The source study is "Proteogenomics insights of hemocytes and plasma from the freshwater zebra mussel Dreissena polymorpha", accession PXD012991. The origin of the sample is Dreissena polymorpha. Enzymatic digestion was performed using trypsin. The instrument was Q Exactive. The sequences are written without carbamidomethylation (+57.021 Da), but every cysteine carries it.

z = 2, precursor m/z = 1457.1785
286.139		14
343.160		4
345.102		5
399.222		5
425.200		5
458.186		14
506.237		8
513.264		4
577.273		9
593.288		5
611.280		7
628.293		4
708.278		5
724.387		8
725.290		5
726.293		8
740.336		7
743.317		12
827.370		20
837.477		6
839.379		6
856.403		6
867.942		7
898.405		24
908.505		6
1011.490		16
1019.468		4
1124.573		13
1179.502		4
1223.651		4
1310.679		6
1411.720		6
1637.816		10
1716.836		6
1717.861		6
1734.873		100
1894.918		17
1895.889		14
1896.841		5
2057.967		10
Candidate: DGILNDDIYCPPETSVLLASYACQAK
Certainty: probable, 90%
Mods: only the fixed ones | Chemical formula: C126H197N31O44S2 | Theoretical neutral mass: 2912.3572 Da | Backbone bonds with an ion: 19 of 25 | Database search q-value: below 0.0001 | Protein match: FERM domain-containing protein (DPMN_055454, A0A9D4CQT9) | Observed mass: 2912.342 Da
Explained peaks:
- y_16, 1734.873
- y_8, 898.405
- y_7, 827.370
- y_17, 1894.918
- y_9, 1011.490
- int(LNDD), 458.186
- b_3, 286.139
- y_10, 1124.573
- b_7, 743.317
- y_18, 2057.967
- y_15, 1637.816
- y_5, 577.273
- y_4, 506.237
- b_7-NH3, 726.293
- y_16++, 867.942
- y_6, 740.336
- b_8-NH3, 839.379
- y_12, 1310.679
- b_8, 856.403
- y_13, 1411.720
- y_16-NH3, 1717.861
- int(NDD), 345.102
- b_4, 399.222
- int(PPET), 425.200
- b_6, 628.293
- y_11, 1223.651
- b_9, 1019.468
- int(LND), 343.160
- b_10, 1179.502
- b_5, 513.264